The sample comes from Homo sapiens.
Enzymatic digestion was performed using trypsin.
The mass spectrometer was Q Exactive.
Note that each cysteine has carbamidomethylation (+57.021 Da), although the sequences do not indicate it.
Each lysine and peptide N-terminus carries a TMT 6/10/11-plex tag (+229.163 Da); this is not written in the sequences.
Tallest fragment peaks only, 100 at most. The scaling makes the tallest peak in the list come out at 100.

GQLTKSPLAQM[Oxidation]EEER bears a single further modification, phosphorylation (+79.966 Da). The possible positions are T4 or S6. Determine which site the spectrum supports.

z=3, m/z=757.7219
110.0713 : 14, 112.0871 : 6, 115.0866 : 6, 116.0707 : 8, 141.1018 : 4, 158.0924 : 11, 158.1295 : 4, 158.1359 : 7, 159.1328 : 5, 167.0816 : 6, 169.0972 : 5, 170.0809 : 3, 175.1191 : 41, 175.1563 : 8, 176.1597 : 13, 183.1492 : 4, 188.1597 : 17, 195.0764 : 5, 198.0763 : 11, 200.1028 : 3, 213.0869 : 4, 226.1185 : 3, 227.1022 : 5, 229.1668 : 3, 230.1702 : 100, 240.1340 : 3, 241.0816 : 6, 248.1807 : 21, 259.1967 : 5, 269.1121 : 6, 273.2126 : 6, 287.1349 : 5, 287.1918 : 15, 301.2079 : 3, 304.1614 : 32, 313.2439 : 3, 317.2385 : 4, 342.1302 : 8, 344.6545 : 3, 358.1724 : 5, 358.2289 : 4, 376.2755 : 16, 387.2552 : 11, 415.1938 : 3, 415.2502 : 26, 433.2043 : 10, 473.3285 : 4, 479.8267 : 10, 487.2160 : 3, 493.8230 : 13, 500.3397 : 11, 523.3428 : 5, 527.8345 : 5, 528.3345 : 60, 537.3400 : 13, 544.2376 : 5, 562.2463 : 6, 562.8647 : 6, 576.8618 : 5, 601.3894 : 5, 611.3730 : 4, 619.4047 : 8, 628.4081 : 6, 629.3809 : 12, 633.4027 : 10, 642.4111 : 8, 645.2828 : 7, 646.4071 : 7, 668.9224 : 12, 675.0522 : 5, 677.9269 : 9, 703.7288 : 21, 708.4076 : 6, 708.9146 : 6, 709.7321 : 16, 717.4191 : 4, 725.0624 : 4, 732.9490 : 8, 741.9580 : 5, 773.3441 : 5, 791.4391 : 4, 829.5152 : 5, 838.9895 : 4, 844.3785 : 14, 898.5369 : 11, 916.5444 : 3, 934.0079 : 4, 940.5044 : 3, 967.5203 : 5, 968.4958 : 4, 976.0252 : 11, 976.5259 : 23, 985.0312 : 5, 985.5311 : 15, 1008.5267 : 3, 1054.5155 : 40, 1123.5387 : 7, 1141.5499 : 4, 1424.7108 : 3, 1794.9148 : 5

Judged by b5++ at 493.8230 and b4+ at 629.3809, the fit is to S6 and not to T4. The modification sits at S6, so the peptide is GQLTKS[Phospho]PLAQM[Oxidation]EEER.

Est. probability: 0.99
Peak identities: {"230.17": "whole tag", "528.33": "b3+", "175.12": "y1+", "1054.52": "y9-CH4SO+", "304.16": "y2+", "415.25": "b2+", "287.19": "b1+", "844.38": "y7-CH4SO+", "493.82": "b5++", "629.38": "b4+", "668.92": "b9-H3PO4++", "387.26": "a2+", "158.09": "y1-NH3+", "500.34": "a3+", "433.20": "y3+", "633.40": "b8-H3PO4++", "732.95": "b10-H3PO4++", "645.28": "y5-CH4SO+", "112.09": "immonium R-NH3", "562.25": "y4+", "773.34": "y6-CH4SO+", "601.39": "a4+", "287.13": "y2-NH3+", "576.86": "b7-H3PO4++", "544.24": "y4-H2O+", "259.20": "a1+", "611.37": "b4-H2O+", "725.06": "p-H3PO4+++", "415.19": "y3-H2O+"}